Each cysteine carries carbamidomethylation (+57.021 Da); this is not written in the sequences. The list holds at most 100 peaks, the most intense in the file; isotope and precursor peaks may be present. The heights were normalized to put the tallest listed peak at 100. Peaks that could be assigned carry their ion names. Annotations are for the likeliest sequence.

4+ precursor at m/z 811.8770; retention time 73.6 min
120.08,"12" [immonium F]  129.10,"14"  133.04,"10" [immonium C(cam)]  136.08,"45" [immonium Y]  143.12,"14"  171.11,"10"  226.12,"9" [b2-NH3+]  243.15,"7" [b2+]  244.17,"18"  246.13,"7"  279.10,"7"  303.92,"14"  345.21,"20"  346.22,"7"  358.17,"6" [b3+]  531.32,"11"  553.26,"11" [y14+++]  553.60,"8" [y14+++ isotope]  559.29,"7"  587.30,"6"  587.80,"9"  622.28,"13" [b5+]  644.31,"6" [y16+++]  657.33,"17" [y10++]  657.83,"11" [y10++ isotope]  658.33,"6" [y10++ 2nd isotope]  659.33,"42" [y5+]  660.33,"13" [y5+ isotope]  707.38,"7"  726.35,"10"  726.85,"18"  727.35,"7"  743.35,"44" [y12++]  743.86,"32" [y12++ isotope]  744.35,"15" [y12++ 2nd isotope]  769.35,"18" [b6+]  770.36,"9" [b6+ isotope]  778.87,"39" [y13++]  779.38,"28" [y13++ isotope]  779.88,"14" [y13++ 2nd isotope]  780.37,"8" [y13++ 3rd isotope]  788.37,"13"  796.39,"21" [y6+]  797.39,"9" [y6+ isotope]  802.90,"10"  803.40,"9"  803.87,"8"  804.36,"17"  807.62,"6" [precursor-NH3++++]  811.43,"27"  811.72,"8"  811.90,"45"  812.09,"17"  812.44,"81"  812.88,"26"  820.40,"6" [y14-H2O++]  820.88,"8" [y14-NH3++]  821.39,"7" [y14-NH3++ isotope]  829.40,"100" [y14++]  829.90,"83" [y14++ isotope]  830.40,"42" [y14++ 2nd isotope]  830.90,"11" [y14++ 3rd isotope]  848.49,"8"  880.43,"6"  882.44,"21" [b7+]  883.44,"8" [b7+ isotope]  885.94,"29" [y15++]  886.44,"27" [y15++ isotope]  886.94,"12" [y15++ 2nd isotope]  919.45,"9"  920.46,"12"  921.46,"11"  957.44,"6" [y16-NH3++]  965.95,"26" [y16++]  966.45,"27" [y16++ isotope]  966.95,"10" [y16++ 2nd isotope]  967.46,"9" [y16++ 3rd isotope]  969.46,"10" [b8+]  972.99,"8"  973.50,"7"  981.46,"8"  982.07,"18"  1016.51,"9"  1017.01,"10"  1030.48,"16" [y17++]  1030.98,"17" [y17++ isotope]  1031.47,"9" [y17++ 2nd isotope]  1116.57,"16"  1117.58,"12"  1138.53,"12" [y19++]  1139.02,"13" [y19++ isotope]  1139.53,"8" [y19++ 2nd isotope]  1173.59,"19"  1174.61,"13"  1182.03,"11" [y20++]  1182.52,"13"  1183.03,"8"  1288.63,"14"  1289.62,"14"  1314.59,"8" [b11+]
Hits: {"NKDTYFLSSEECITAGDFQNKHPNICR": "confident"}
PTMs: only the fixed ones
Theoretical neutral mass: 3243.4713 Da

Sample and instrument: The sample was taken from Mus musculus. Sample details: genotype: wild type; health: healthy. Proteolytic enzyme: trypsin. Spectra from Q Exactive HF-X, fragmentation method HCD.